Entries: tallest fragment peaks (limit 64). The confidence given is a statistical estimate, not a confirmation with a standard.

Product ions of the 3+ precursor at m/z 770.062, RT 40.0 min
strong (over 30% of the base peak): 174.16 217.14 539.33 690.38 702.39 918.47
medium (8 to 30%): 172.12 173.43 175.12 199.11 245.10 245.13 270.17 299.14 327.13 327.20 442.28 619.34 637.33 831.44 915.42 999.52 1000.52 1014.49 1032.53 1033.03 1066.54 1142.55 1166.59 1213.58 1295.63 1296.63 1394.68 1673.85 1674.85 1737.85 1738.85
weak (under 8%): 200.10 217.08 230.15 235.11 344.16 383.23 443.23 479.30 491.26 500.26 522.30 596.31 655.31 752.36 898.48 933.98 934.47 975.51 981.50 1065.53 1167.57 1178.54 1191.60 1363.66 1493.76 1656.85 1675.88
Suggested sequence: MIPTKPM(ox)VVETFSQ(deam)YPPLGR
Match probability: 75%
Not ruled out: MIPTKP(ox)MVVETFSQ(deam)YPPLGR (confidence 25%)
Precursor neutral mass: 2307.164 Da
Assignments for the leading candidate:
| m/z | ion |
|---|---|
| 539.33 | y5 |
| 217.14 | a2 |
| 918.47 | y8 |
| 702.39 | y6 |
| 442.28 | y4 |
| 270.17 | y5^2+ |
| 1674.85 | y15-CH4SO isotope |
| 1296.63 | y11 isotope |
| 831.44 | y7 |
| 327.20 | int PTK |
| 1673.85 | y15-CH4SO |
| 1295.63 | y11 |
| 1738.85 | y15 isotope |
| 1166.59 | y10 |
| 1000.52 | y18-CH4SO^2+ |
| 1394.68 | y12 |
| 245.13 | b2 |
| 245.10 | int PM(ox) |
| 199.11 | int PT |
| 175.12 | y1 |
| 1032.53 | y18^2+ |
| 1737.85 | y15 |
| 230.15 | int TK |
| 1065.53 | y9 |
| 344.16 | int PM(ox)V |
| 1493.76 | y13 |
| 522.30 | y5-NH3 |
| 443.23 | b4 |
| 217.08 | int SQ(deam) |
| 235.11 | int FS |

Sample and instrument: Peptides were produced with trypsin as the protease. The peptide ions were fragmented by HCD; the mass spectrometer was Orbitrap Fusion.